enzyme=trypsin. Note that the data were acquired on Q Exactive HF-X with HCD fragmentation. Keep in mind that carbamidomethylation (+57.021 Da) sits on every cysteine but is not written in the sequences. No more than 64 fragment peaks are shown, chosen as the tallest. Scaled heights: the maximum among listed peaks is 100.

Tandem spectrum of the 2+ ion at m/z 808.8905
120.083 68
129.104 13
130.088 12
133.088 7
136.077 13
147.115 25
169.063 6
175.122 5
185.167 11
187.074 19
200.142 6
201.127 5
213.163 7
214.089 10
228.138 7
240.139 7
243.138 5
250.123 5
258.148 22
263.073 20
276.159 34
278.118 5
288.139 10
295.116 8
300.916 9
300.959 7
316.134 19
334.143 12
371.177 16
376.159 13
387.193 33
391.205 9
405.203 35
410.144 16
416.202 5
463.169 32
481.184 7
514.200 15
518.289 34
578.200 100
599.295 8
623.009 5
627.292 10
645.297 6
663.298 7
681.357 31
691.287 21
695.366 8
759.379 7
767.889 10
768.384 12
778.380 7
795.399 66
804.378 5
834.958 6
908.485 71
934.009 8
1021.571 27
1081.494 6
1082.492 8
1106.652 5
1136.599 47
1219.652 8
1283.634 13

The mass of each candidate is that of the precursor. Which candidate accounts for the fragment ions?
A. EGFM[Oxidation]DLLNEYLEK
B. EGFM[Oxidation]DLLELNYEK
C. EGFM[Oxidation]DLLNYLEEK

C, which is EGFM[Oxidation]DLLNYLEEK. How many b and y ions does each candidate match? 11 for A, 10 for B and 13 for C.

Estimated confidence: high, 99%
Fragment annotation: 147.12 y1 | 276.16 y2 | 405.20 y3 | 518.29 y4 | 681.36 y5 | 795.40 y6 | 908.49 y7 | 1021.57 y8 | 1136.60 y9 | 1283.63 y10 | 187.07 b2 | 334.14 b3 | 481.18 b4 | 129.10 y1-18 | 130.09 y1-17 | 258.15 y2-18 | 387.19 y3-18 | 778.38 y6-17 | 169.06 b2-18 | 316.13 b3-18 | 463.17 b4-18 | 578.20 b5-18 | 645.30 b6-64 | 691.29 b6-18 | 804.38 b7-18 | 200.14 int(LN-28) | 228.14 int(LN) | 243.14 int(LE) | 250.12 int(NY-28) | 263.07 int(M[Oxidation]D) | 278.12 int(NY) | 295.12 int(FM[Oxidation]) | 376.16 int(M[Oxidation]DL) | 391.21 int(LNY) | 410.14 int(FM[Oxidation]D) | 120.08 Imm-F | 136.08 Imm-Y